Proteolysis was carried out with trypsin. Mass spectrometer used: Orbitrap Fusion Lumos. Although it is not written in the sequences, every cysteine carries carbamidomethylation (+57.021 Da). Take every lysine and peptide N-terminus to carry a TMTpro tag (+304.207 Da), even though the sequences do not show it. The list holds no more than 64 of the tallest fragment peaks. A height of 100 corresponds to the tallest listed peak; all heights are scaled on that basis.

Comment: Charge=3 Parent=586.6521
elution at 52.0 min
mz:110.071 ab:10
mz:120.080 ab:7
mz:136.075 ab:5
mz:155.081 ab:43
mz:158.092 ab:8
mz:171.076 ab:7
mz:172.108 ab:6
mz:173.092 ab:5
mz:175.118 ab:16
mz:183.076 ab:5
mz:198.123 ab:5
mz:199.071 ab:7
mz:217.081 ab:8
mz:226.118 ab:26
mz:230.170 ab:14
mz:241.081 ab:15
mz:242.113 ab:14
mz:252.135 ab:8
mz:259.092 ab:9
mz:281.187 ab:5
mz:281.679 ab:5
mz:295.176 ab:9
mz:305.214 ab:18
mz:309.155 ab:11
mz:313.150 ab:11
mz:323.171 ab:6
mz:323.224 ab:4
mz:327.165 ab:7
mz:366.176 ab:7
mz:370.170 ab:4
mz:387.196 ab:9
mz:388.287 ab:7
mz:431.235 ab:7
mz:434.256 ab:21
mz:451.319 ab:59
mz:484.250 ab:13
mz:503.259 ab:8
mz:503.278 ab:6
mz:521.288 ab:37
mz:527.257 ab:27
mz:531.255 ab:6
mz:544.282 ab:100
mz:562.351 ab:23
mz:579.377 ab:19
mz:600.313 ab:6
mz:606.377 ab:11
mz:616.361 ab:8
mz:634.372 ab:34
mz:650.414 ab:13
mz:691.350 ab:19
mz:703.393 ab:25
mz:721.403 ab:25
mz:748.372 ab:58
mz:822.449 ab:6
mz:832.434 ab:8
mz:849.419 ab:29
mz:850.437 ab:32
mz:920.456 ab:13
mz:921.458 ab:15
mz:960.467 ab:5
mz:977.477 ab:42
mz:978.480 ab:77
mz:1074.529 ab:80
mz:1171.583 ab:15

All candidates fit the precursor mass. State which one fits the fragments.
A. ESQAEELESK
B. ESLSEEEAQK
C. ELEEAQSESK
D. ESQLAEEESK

Answer: B

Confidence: 0.99
Ions assigned:
y1	451.319
y2	579.377
y3	650.414
b1	434.256
b2	521.288
b3	634.372
b4	721.403
y2-NH3	562.351
y2-NH3(2+)	281.679
b2-H2O	503.278
b3-H2O	616.361
b4-H2O	703.393
b5-H2O	832.434
a3	606.377
intact tag	305.214